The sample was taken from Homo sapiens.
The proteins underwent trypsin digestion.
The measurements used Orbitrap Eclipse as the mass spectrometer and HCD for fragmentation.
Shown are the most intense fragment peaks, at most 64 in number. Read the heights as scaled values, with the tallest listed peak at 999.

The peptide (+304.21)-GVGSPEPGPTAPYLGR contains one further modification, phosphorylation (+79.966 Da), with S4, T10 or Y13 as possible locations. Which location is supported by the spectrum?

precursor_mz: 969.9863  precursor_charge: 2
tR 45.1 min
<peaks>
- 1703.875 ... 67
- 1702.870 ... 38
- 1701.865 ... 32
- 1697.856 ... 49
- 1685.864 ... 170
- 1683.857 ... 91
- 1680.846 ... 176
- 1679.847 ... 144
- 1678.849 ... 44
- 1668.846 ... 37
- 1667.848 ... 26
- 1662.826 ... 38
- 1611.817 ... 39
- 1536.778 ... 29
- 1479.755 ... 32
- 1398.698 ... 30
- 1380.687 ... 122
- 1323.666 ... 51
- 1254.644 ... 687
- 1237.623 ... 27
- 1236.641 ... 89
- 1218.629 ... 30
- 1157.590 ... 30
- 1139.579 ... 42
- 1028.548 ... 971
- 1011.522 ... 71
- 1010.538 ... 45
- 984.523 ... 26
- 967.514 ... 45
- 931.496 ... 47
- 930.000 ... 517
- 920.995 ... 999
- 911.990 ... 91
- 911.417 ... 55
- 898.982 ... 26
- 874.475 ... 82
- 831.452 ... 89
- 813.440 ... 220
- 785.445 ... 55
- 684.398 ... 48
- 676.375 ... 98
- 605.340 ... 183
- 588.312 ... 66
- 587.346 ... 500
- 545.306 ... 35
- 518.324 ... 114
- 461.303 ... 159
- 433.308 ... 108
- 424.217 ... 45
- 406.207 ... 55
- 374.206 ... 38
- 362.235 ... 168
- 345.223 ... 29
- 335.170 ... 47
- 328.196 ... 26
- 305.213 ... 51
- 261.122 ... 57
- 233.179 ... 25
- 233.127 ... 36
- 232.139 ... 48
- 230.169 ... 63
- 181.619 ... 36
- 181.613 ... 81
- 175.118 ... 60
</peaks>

The site turns out to be S4: (+304.21)-GVGS(+79.97)PEPGPTAPYLGR. Modification at S4 explains y8 at 874.475, y10 at 1028.548 and y12 at 1254.644; modification at T10 does not. A modification at S4 accounts for y5 at 605.340, y6 at 676.375 and y10 at 1028.548, whereas one at Y13 does not.

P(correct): 99%
Assigned peaks:
mz,ion
175.118,y1
232.139,y2
345.223,y3
605.340,y5
676.375,y6
874.475,y8
931.496,y9
1028.548,y10
1157.590,y11
1254.644,y12
362.235,b1
461.303,b2
518.324,b3
911.417,b6
328.196,y3-NH3
588.312,y5-NH3
1010.538,y10-H2O
1011.522,y10-NH3
1139.579,y11-H2O
1237.623,y12-NH3
1323.666,y13-H3PO4
1380.687,y14-H3PO4
1479.755,y15-H3PO4
587.346,b4-H3PO4
684.398,b5-H3PO4
813.440,b6-H3PO4
967.514,b8-H3PO4
1236.641,b11-H3PO4
433.308,a2
920.995,p-H3PO4^2
233.127,internal PY-CO
261.122,internal PY
374.206,internal PYL
424.217,internal PGPTA
305.213,whole tag